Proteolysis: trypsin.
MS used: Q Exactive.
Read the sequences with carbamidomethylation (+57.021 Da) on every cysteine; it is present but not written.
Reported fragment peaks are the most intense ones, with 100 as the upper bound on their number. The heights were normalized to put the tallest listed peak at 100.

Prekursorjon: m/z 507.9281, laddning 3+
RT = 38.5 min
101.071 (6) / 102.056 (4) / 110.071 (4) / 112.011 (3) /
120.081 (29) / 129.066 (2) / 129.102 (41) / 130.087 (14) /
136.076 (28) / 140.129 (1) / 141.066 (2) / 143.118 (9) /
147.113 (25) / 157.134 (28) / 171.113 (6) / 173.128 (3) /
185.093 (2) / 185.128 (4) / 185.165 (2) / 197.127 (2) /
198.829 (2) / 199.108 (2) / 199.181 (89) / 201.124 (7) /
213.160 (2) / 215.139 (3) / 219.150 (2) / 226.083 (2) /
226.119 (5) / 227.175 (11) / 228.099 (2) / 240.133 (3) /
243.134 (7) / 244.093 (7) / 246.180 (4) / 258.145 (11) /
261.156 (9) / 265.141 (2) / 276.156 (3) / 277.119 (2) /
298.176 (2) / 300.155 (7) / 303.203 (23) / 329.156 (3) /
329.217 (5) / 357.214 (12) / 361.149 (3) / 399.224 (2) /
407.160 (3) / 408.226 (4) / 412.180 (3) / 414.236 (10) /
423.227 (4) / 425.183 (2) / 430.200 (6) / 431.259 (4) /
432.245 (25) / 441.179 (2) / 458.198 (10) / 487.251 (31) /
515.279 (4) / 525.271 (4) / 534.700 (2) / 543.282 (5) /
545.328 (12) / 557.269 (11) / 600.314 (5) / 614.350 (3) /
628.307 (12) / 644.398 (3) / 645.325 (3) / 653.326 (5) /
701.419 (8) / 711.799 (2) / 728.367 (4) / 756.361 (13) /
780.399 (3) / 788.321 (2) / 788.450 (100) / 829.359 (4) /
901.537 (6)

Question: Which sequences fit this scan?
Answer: GRDEVAQLSSAFNK
Match confidence: 0.99

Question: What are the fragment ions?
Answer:
147.113  y1
261.156  y2
408.226  y3
240.133  y4 2+
653.326  y6
329.156  b3
458.198  b4
557.269  b5
628.307  b6
756.361  b7
129.102  y1-H2O
130.087  y1-NH3
441.179  b4-NH3
600.314  a6
728.367  a7
101.071  imm(Q)
102.056  imm(E)
120.081  imm(F)
Probably co-isolated: IISGVIEGVK, charge 2, m/z 507.81; its peaks: b2 227.175, y2 246.180, y3 303.203, y4 432.245, y5 545.328, y6 644.398, y7 701.419, y8 788.450, y9 901.537